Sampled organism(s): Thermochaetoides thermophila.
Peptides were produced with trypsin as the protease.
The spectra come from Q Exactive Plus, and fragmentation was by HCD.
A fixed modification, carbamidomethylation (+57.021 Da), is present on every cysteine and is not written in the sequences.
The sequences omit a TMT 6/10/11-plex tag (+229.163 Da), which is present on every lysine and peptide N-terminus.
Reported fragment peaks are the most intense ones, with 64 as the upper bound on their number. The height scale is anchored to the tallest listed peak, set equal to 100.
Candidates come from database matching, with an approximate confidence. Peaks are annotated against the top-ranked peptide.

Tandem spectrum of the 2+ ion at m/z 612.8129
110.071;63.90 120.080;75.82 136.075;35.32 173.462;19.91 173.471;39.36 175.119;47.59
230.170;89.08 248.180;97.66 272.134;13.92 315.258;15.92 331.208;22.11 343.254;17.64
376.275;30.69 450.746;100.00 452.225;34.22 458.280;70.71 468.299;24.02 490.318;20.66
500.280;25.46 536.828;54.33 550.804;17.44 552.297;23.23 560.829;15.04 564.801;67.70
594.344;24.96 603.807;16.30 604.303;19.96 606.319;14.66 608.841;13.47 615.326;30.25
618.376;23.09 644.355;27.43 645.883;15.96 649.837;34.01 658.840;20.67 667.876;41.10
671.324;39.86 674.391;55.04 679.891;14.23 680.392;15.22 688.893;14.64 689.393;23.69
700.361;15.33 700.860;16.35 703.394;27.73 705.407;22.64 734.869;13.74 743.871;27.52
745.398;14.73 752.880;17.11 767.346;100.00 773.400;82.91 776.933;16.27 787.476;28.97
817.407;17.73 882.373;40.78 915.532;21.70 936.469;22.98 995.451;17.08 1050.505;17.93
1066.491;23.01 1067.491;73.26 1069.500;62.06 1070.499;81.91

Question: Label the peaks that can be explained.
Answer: y1 +R at 175.119, y3 +YN at 452.225, y5 +WE at 767.346, y6 +D at 882.373, b1 +I at 343.254, b2 +D at 458.280, b3 +W at 644.355, b4 +E at 773.400, b5 +Y at 936.469, b6 +N at 1050.505, y2-NH3 at 272.134, a1 at 315.258, precursor-H2O++ at 603.807, precursor-NH3++ at 604.303, Y immonium at 136.075, whole tag at 230.170

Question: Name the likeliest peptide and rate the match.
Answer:
#1 IDWEYNR, 0.99

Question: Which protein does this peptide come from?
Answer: t-SNARE coiled-coil homology domain-containing protein (CTHT_0060980, G0SF67, Chaetomium thermophilum), residues 162 to 168.

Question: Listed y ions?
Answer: y1, y3, y5 and y6.

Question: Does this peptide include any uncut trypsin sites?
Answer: No missed sites.

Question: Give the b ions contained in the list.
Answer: b1, b2, b3, b4, b5 and b6.